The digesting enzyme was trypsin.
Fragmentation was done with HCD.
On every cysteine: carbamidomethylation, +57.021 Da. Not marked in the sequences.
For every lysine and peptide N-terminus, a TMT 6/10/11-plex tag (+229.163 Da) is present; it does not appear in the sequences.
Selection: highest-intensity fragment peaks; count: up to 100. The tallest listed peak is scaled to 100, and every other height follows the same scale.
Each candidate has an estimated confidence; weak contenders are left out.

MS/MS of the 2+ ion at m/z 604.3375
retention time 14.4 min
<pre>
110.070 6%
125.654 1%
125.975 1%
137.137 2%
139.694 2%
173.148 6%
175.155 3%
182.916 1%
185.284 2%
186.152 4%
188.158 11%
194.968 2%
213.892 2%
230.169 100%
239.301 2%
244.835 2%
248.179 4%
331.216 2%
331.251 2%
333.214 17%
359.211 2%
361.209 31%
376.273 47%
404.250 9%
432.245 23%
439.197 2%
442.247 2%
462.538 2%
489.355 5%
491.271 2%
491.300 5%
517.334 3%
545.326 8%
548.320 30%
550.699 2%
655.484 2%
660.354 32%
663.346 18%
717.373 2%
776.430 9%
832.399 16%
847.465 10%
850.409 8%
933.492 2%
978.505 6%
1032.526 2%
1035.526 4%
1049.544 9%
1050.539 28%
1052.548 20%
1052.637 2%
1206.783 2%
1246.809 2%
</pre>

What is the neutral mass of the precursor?
It comes to 1206.660 Da, via (m/z − 1.00728) × 2.

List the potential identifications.
MALDGDK
Reliability: confident, 99%
Next best: -

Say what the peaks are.
230.169 -> whole tag, 333.214 -> a1, 361.209 -> b1, 376.273 -> y1, 404.250 -> a2, 432.245 -> b2, 491.300 -> y2, 517.334 -> a3, 545.326 -> b3, 548.320 -> y3, 660.354 -> b4, 663.346 -> y4, 717.373 -> b5, 776.430 -> y5, 832.399 -> b6, 847.465 -> y6